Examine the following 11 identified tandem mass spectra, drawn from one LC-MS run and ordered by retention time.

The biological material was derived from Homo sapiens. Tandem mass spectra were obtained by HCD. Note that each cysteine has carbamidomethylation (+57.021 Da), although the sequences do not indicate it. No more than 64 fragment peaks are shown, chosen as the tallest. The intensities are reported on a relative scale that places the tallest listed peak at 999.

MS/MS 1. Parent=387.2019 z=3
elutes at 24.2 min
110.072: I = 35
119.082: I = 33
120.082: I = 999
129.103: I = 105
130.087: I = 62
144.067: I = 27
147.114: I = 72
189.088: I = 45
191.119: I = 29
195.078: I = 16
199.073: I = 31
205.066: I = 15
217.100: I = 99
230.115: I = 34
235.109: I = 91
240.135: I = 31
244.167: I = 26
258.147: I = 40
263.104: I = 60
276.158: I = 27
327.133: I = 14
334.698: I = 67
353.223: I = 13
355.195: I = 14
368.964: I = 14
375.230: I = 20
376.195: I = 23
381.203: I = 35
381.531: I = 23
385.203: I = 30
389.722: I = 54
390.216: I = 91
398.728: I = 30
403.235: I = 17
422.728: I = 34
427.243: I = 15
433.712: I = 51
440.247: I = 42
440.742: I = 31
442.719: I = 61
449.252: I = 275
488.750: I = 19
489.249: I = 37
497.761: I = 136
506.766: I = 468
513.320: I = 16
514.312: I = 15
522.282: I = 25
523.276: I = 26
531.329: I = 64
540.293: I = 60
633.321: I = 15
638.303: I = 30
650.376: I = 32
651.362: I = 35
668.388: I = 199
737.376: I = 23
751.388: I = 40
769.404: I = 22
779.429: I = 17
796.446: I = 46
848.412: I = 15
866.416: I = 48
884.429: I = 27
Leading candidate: FDTQHRVEK
Confidence: high
PTMs: none | Mass error: +4.9 ppm | Matched intensity: 76%
Marked peaks:
120.08  immonium F
506.77  y8^2
449.25  y7^2
668.39  y5
497.76  y8-H2O^2
129.10  y1-H2O
235.11  a2
390.22  y6-NH3^2
147.11  y1
334.70  y5^2
531.33  y4
130.09  y1-NH3
263.10  b2
389.72  y6-H2O^2
796.45  y6
440.25  y7-H2O^2
258.15  y2-H2O
651.36  y5-NH3
110.07  immonium H
381.20  precursor-H2O^3
230.12  TQ internal
650.38  y5-H2O
440.74  y7-NH3^2
398.73  y6^2
276.16  y2
523.28  TQHR internal
522.28  HRVE internal
381.53  precursor-NH3^3
375.23  y3
513.32  y4-H2O

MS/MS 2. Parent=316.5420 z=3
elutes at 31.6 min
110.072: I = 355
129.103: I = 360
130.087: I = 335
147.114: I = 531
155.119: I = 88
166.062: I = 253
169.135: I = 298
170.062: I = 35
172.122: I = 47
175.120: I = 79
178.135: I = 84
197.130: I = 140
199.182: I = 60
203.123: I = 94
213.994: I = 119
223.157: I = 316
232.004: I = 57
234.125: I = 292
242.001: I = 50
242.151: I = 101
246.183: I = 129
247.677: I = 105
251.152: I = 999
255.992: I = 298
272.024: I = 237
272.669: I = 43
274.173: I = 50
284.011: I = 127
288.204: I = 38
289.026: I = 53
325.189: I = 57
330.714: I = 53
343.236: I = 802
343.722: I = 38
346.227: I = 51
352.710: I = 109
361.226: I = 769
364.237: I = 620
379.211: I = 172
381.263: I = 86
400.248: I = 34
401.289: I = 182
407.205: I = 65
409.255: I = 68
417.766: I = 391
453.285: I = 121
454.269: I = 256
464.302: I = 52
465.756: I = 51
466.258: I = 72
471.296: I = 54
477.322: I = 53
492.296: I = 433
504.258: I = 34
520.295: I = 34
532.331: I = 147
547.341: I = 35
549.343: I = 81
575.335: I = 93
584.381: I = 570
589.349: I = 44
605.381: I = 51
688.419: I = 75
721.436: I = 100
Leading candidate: ILHIQPVK
Confidence: high
PTMs: none | Mass error: +8.2 ppm | Matched intensity: 72%
Marked peaks:
251.15  LH internal
343.24  y3
361.23  y6^2
364.24  b3
584.38  y5
147.11  y1
492.30  LHIQ internal
417.77  y7^2
129.10  y1-H2O
110.07  immonium H
130.09  y1-NH3
223.16  LH-CO internal
169.14  PV-CO internal
454.27  y4-NH3
379.21  HIQ internal
197.13  PV internal
246.18  y2
453.29  y4-H2O
352.71  y6-NH3^2
242.15  IQ internal
721.44  y6
409.26  y7-NH3^2
199.18  a2
325.19  QPV internal
471.30  y4
477.32  b4
346.23  b3-H2O
605.38  b5
172.12  y3^2

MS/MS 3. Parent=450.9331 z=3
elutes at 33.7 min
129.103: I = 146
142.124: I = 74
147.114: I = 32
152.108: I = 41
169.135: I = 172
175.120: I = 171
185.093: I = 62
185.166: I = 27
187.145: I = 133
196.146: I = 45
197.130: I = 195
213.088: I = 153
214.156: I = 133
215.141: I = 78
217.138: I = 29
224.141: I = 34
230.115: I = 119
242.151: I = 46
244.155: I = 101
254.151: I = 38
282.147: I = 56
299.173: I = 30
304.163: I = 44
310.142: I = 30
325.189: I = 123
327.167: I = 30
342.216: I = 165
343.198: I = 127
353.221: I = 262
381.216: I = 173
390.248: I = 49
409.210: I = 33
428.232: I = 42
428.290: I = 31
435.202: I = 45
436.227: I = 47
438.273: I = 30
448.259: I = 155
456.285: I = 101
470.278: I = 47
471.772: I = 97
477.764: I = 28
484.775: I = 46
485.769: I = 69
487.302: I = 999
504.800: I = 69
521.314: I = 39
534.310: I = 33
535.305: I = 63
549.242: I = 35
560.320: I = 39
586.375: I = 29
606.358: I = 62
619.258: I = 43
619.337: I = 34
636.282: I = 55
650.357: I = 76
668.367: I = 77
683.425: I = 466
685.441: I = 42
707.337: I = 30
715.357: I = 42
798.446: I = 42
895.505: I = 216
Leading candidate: LTQLPDPVPSKR
Confidence: high
PTMs: none | Mass error: +8.0 ppm | Matched intensity: 69%
Marked peaks:
487.30  y4
683.43  y6
895.51  y8
197.13  b2-H2O
381.22  PVPS internal
175.12  y1
342.22  y6^2
448.26  y8^2
213.09  PD internal
214.16  QL-CO internal
187.15  a2
343.20  b3
325.19  b3-H2O
230.12  TQ internal
244.16  y4^2
456.29  b4
215.14  b2
668.37  b6
650.36  b6-H2O
504.80  y9^2
185.09  PS internal
390.25  y3
470.28  y4-NH3
242.15  QL internal
798.45  y7
560.32  y10-NH3^2
409.21  PDPV internal
428.29  a4
438.27  b4-H2O
310.14  PDP internal
586.38  y5

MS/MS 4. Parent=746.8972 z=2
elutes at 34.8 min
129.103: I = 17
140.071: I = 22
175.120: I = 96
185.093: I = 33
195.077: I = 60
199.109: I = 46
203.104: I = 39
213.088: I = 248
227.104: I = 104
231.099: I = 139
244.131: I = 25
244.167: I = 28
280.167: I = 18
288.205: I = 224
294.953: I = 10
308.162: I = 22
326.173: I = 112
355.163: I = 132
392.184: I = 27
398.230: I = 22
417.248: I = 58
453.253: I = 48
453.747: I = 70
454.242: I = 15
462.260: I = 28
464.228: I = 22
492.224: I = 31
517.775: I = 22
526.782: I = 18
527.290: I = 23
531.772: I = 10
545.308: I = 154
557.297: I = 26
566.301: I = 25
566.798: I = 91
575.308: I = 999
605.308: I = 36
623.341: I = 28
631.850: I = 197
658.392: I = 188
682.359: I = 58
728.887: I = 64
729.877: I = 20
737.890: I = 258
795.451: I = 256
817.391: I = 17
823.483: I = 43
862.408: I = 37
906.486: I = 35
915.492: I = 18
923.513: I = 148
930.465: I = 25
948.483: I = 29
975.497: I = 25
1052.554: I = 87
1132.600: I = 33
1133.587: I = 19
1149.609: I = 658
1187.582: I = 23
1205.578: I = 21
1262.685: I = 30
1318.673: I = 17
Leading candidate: ETLPEQHLQELR
Confidence: high
PTMs: none | Mass error: +7.8 ppm | Matched intensity: 88%
Marked peaks:
575.31  y9^2
1149.61  y9
737.89  precursor-H2O^2
795.45  y6
213.09  b2-H2O
288.21  y2
631.85  y10^2
658.39  y5
545.31  y4
923.51  y7
231.10  b2
355.16  PEQ internal
326.17  b3-H2O
227.10  PE internal
175.12  y1
566.80  y9-NH3^2
1052.55  y8
453.75  y7-NH3^2
417.25  y3
453.25  y7-H2O^2
199.11  PE-CO internal
203.10  a2
605.31  PEQHL internal
906.49  y7-NH3
492.22  PEQH internal
1262.69  y10
948.48  b8
462.26  y7^2
623.34  y10-NH3^2
930.47  b8-H2O
566.30  y9-H2O^2
1187.58  b10-H2O
517.78  y8-H2O^2
398.23  y6^2
1205.58  b10
526.78  y8^2
817.39  b7-H2O
1318.67  b11

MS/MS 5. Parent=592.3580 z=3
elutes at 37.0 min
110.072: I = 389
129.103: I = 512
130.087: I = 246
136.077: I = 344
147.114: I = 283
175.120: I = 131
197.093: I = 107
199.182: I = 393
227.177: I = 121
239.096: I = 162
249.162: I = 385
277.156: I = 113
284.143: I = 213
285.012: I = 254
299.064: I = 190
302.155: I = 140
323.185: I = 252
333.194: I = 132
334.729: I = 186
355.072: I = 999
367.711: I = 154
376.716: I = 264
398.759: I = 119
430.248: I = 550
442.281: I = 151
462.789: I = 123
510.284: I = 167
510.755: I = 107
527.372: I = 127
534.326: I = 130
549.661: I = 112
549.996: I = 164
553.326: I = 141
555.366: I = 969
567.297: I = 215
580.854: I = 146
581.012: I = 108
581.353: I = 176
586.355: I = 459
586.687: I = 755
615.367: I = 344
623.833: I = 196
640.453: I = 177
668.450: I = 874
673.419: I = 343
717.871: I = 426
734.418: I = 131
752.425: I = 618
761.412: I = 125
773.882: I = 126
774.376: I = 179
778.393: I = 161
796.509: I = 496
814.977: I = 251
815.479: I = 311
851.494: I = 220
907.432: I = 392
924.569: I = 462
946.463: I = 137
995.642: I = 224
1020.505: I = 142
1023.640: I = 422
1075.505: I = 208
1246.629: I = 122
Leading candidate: RIATLLQQVHGKPWK
Confidence: high
PTMs: none | Mass error: +8.8 ppm | Matched intensity: 64%
Marked peaks:
555.37  b5
668.45  b6
586.69  precursor-NH3^3
752.43  y6
430.25  y3
129.10  y1-H2O
796.51  b7
924.57  b8
586.36  precursor-H2O^3
1023.64  b9
199.18  LL-CO internal
110.07  immonium H
615.37  y5
673.42  b12^2
815.48  b14^2+i
147.11  y1
376.72  y6^2
323.19  HGK internal
814.98  b14^2
130.09  y1-NH3
995.64  a9
851.49  y7
284.14  PW internal
334.73  b6^2
640.45  a6
581.35  b10^2+i
442.28  b4
580.85  b10^2
333.19  y2
527.37  a5
462.79  b8^2
227.18  LL internal
398.76  b7^2

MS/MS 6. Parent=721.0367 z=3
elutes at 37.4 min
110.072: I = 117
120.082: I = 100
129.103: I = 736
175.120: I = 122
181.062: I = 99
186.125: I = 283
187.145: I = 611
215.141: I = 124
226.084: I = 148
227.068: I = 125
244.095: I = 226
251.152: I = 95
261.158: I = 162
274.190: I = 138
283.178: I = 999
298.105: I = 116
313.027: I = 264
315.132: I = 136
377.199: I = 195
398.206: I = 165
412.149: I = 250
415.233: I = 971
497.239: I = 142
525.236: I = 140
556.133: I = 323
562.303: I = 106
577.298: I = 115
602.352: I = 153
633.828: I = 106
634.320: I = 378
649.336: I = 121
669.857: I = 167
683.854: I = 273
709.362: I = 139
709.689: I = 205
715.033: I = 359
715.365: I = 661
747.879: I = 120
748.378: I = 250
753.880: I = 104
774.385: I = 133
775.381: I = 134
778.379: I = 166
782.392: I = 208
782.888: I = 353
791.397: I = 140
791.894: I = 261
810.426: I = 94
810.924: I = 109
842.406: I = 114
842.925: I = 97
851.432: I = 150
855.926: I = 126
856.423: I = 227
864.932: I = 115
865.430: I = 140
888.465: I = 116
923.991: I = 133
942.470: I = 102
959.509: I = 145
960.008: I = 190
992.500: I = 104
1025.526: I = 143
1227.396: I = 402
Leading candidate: QDAGGILHIHQNVESFPGKN
Confidence: fairly high
PTMs: none | Mass error: +7.9 ppm | Matched intensity: 62%
Marked peaks:
283.18  PGK internal
415.23  y4
715.37  precursor-NH3^3
634.32  b12-NH3^2
715.03  precursor-H2O^3
186.13  GK internal
683.85  b13-NH3^2
791.89  b15-NH3^2
748.38  b14-NH3^2
412.15  b5-NH3
244.10  b2
960.01  y18^2+i
778.38  y7
398.21  y4-NH3
261.16  y2
226.08  b2-H2O
959.51  y18^2
1025.53  b10-NH3
791.40  b15-H2O^2
865.43  b16-NH3^2
525.24  b6-NH3
315.13  b3
775.38  b8-NH3
923.99  y17^2
227.07  b2-NH3
649.34  y6
747.88  b14-H2O^2
110.07  immonium H
888.47  b9-NH3
298.11  b3-NH3
577.30  b11-NH3^2
864.93  b16-H2O^2
810.92  y14^2+i
562.30  y5
633.83  b12-H2O^2
753.88  y13^2
942.47  b18-NH3^2
120.08  immonium F
251.15  LH internal
810.43  y14^2

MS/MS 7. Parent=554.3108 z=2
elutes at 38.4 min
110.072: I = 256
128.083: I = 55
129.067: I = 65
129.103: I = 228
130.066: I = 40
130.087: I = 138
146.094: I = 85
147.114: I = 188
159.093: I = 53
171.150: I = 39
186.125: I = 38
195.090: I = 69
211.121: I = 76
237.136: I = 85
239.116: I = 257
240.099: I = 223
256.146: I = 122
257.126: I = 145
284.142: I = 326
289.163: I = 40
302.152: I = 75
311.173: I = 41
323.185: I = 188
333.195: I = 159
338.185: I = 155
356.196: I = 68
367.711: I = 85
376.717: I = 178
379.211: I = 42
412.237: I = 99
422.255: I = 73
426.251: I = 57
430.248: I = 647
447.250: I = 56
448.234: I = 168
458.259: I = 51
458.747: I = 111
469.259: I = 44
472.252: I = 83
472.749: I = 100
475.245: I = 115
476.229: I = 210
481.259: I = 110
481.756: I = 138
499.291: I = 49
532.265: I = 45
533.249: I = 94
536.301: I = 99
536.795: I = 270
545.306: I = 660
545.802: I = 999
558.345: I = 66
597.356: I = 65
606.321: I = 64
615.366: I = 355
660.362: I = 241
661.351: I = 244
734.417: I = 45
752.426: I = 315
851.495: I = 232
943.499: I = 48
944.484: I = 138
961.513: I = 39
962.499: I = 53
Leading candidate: QQVHGKPWK
Confidence: high
PTMs: none | Mass error: +7.7 ppm | Matched intensity: 81%
Marked peaks:
545.80  precursor-NH3^2
545.31  precursor-H2O^2
430.25  y3
615.37  y5
284.14  PW internal
752.43  y6
239.12  b2-H2O
110.07  immonium H
661.35  b6-NH3
660.36  b6-H2O
851.50  y7
129.10  y1-H2O
240.10  b2-NH3
476.23  b4-NH3
323.19  HGK internal
147.11  y1
376.72  y6^2
333.20  y2
338.19  b3-H2O
257.13  b2
130.09  y1-NH3
944.48  b8-NH3
256.15  PW-CO internal
475.25  b4-H2O
481.26  b8^2
412.24  y3-H2O
533.25  b5-NH3
237.14  VH internal
472.25  b8-H2O^2
422.26  VHGK internal
195.09  HG internal
356.20  b3
558.35  y4
426.25  y7^2
159.09  immonium W
943.50  b8-H2O
532.27  b5-H2O
469.26  GKPW internal
379.21  b7-H2O^2
961.51  b8
186.13  GK internal

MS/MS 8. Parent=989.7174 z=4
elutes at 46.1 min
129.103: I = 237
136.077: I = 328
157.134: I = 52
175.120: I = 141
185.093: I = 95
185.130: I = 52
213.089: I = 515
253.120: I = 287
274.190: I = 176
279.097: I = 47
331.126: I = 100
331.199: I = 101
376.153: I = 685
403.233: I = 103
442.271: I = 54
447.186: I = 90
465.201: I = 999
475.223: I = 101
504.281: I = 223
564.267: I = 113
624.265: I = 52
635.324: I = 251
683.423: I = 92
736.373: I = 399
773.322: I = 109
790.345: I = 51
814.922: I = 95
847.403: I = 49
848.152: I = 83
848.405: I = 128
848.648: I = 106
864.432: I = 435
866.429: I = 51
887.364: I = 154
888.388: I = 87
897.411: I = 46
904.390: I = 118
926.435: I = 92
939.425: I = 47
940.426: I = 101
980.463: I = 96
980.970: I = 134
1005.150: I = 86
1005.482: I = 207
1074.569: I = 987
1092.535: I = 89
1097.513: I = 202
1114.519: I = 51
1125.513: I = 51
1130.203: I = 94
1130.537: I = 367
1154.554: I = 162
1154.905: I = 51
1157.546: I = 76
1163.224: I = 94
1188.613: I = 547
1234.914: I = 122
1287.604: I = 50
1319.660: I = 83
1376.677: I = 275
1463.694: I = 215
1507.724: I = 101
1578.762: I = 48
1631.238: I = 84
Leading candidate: [Acetyl]-EQYAMRAFADALEVIPMALSENSGMNPIQTMTEVR
Confidence: fairly high
PTMs: acetylation on the N-terminus | Mass error: -5.5 ppm | Matched intensity: 38%
Marked peaks:
1074.57  y9
1188.61  y10
864.43  y7
736.37  y6
136.08  immonium Y
1376.68  y12
635.32  y5
504.28  y4
274.19  y2
175.12  y1
980.97  b17-H2O^2
403.23  y3
331.13  SEN internal
1319.66  y11
847.40  y7-NH3
897.41  y16^2

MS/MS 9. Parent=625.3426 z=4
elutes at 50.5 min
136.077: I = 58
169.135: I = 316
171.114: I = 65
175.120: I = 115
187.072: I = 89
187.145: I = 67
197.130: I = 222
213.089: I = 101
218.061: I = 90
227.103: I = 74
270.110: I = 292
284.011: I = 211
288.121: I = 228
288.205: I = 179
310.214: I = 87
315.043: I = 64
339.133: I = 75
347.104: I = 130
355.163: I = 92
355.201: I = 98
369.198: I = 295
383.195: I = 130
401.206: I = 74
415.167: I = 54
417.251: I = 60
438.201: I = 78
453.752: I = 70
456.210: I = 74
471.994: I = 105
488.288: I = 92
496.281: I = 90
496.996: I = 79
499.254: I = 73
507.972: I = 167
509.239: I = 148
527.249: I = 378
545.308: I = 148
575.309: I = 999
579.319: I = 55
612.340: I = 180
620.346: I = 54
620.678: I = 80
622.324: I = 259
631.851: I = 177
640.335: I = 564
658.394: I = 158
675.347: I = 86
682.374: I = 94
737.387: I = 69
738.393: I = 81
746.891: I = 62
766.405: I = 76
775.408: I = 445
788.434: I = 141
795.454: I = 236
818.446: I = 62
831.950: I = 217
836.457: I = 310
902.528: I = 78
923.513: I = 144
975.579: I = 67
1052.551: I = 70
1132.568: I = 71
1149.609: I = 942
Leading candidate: PDGSVALPVLGETLPEQHLQELR
Confidence: high
PTMs: none | Mass error: +9.5 ppm | Matched intensity: 78%
Marked peaks:
575.31  y9^2
1149.61  y9
640.34  b7
775.41  y13^2
527.25  b6
169.14  PV-CO internal
836.46  b9
270.11  b3
622.32  b7-H2O
795.45  y6
288.12  GET internal
197.13  PV internal
831.95  y14^2
612.34  a7
288.21  y2
631.85  y10^2
658.39  y5
509.24  b6-H2O
545.31  y4
923.51  y7
175.12  y1
213.09  b2
682.37  y11^2
355.16  PEQ internal
496.28  PVLGE internal
187.07  GE internal
310.21  LPV internal
620.68  y16^3+i
438.20  b5-H2O
766.41  y13-H2O^2
339.13  b4-H2O
456.21  b5
227.10  PE internal
401.21  LGET internal
499.25  a6
1052.55  y8
737.39  b8
171.11  VA internal
746.89  y12^2
818.45  b9-H2O
417.25  y3
620.35  y16^3

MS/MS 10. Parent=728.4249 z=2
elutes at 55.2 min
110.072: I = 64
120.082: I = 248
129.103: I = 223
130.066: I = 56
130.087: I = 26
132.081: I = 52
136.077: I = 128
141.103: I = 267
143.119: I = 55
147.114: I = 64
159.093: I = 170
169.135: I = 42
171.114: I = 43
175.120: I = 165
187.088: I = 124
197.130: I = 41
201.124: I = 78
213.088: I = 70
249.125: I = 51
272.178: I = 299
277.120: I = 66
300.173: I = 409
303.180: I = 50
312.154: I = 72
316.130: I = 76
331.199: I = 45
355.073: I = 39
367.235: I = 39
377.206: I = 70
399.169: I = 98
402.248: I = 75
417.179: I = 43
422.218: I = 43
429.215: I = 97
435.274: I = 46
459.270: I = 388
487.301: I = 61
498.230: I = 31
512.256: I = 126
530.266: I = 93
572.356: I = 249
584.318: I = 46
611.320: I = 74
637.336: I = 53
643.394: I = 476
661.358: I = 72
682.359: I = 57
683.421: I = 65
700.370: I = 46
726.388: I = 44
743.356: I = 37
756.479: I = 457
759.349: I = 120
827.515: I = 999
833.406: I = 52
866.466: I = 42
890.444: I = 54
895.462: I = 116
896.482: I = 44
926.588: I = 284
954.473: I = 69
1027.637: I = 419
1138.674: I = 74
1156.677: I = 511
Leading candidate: LWETVALALGVQR
Confidence: high
PTMs: none | Mass error: +7.3 ppm | Matched intensity: 68%
Marked peaks:
827.52  y8
1156.68  y11
643.39  y6
756.48  y7
1027.64  y10
300.17  b2
459.27  y4
272.18  a2
926.59  y9
572.36  y5
159.09  immonium W
175.12  y1
512.26  b4-H2O
399.17  WET-H2O internal
429.22  b3
530.27  b4
201.12  TV internal
316.13  WE internal
402.25  y3
611.32  b5-H2O
1138.67  y11-H2O
682.36  b6-H2O
143.12  VA-CO internal
303.18  y2
700.37  b6
417.18  WET internal
171.11  VA internal

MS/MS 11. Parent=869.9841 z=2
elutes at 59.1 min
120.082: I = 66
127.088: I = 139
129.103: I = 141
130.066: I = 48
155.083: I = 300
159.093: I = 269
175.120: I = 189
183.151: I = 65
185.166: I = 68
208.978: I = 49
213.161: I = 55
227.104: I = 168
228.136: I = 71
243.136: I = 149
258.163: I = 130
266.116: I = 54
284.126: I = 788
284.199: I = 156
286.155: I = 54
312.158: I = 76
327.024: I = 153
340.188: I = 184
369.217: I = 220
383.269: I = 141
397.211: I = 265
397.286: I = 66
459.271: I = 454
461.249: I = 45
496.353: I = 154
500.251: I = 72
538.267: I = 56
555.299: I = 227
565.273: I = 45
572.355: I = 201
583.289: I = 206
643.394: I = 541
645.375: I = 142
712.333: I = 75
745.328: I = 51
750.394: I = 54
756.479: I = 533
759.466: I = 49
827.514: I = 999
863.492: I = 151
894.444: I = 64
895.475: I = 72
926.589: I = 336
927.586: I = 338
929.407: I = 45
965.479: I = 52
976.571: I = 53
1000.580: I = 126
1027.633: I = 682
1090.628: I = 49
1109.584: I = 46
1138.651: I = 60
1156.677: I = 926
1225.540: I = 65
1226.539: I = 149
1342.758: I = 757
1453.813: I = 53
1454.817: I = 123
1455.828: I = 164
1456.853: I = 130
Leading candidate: GPELWETVALALGVQR
Confidence: high
PTMs: none | Mass error: +7.1 ppm | Matched intensity: 76%
Marked peaks:
827.51  y8
1156.68  y11
284.13  b3
1342.76  y12
1027.63  y10
643.39  y6
756.48  y7
459.27  y4
927.59  y9+i
926.59  y9
155.08  b2
159.09  immonium W
397.21  b4
555.30  a5
369.22  a4
583.29  b5
572.36  y5
175.12  y1
340.19  PEL internal
227.10  PE internal
284.20  VAL internal
243.14  EL internal
127.09  a2
712.33  b6
228.14  VQ internal
894.44  b8-H2O
266.12  b3-H2O
286.16  y2-NH3
965.48  b9-H2O